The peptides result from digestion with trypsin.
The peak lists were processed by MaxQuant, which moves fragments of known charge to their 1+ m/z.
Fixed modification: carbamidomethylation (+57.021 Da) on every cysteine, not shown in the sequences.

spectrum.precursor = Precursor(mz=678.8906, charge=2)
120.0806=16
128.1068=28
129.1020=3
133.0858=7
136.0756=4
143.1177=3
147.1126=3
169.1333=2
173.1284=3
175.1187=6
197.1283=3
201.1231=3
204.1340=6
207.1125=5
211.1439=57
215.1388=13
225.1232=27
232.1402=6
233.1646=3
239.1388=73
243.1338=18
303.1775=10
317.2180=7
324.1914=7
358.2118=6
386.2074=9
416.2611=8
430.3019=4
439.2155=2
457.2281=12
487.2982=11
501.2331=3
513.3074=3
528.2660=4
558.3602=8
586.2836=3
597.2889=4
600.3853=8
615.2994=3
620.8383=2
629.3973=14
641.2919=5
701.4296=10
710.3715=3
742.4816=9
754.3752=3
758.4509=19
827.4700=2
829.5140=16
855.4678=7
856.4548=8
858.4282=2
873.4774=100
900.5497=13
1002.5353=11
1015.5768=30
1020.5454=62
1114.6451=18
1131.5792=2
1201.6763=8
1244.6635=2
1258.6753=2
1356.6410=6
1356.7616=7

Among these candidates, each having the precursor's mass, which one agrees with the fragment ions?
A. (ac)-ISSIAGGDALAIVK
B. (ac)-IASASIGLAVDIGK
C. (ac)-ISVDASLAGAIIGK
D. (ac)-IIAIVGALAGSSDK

C. Matches (b and y ions) = 5 for A, 4 for B, 16 for C and 2 for D.

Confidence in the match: very likely
Peak assignments:
mz,ion
1015.5768,y11+
128.1068,a1+
225.1232,b2-H2O+
1114.6451,y12+
243.1338,b2+
829.5140,y9+
629.3973,y7+
215.1388,a2+
900.5497,y10+
457.2281,b4+
742.4816,y8+
558.3602,y6+
1201.6763,y13+
324.1914,b3-H2O+
317.2180,y3+
204.1340,y2+
597.2889,b6-H2O+
430.3019,y4+
528.2660,b5+
147.1126,y1+
615.2994,b6+
129.1020,y1-H2O+
710.3715,b7-H2O+
439.2155,b4-H2O+